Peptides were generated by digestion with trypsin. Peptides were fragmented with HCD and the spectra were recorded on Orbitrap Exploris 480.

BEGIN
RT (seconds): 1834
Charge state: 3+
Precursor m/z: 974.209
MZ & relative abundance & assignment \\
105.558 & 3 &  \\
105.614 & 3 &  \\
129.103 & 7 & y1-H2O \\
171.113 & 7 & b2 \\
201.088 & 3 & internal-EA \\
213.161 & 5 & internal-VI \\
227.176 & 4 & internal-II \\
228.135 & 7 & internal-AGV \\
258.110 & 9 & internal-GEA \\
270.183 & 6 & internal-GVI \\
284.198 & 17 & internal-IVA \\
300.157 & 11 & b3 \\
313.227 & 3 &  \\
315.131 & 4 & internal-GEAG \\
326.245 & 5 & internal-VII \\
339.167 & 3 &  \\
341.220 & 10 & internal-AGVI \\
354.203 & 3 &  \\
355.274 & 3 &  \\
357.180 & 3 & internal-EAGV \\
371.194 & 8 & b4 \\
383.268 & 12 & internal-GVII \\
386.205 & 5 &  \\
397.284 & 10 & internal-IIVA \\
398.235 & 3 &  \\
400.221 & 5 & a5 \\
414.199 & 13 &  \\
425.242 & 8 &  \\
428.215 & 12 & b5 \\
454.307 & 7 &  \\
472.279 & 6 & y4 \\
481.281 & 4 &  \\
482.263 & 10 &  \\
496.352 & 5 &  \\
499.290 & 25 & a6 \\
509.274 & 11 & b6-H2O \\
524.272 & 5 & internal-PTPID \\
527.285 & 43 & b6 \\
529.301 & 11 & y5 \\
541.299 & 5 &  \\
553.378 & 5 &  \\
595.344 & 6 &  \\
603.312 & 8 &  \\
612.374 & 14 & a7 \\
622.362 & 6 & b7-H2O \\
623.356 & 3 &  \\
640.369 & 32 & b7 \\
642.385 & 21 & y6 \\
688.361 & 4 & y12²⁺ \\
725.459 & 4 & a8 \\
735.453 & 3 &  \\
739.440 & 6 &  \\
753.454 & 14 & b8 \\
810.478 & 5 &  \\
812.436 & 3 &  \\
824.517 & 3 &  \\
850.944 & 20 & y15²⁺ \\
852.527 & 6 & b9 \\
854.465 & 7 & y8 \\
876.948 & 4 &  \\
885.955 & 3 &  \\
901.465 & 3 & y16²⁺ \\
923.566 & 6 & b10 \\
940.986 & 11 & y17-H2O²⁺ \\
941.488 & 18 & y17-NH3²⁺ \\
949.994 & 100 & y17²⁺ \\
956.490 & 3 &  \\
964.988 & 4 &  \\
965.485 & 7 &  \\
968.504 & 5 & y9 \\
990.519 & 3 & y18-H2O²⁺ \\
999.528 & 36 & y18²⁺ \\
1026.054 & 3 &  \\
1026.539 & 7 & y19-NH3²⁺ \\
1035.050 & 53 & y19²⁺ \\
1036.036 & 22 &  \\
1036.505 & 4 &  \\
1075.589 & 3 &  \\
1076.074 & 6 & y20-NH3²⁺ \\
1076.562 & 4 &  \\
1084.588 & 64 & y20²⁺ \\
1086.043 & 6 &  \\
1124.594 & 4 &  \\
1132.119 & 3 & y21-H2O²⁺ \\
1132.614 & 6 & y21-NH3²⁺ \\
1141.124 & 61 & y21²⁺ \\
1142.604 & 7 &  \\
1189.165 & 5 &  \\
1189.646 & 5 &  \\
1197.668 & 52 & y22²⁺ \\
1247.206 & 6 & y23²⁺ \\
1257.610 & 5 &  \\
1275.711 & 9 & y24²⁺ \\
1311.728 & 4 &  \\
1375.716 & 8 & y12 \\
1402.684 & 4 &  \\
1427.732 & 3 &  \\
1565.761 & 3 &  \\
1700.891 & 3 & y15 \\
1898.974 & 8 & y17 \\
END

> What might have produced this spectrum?
LGEAGVIIVAVPTPIDNHRNPDLGPVEK
Certainty: 99%

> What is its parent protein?
UDP-glucose/GDP-mannose dehydrogenase family protein (DVU_3176, Q725J7, Nitratidesulfovibrio vulgaris), residues 81 to 108.